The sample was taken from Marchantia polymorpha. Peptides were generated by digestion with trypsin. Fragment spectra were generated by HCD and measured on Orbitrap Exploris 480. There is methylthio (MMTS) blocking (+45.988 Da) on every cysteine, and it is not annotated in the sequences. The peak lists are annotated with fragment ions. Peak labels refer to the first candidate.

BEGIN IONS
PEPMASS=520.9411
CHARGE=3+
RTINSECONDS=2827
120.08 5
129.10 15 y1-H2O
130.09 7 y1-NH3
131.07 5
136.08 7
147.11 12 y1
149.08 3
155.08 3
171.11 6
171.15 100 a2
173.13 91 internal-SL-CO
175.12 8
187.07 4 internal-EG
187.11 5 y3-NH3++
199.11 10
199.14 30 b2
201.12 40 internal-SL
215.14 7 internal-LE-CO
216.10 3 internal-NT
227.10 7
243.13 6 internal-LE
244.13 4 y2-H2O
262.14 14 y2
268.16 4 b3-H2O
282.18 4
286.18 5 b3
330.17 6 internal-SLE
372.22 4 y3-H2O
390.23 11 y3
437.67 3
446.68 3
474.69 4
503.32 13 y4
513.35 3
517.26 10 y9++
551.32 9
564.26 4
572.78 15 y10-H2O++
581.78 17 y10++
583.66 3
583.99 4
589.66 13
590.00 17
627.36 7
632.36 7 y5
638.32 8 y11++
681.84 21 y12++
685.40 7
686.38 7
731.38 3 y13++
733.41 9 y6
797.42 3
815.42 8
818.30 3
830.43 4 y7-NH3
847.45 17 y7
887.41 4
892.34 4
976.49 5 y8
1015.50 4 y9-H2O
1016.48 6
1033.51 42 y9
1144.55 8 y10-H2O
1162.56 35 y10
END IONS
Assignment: VVSLEGENTELKDK (very strong)
Formula: C66H113N17O26; Bonds covered: 13 of 13; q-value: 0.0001; Protein: C2 domain-containing protein (AXG93_879s1070, A0A176WS12)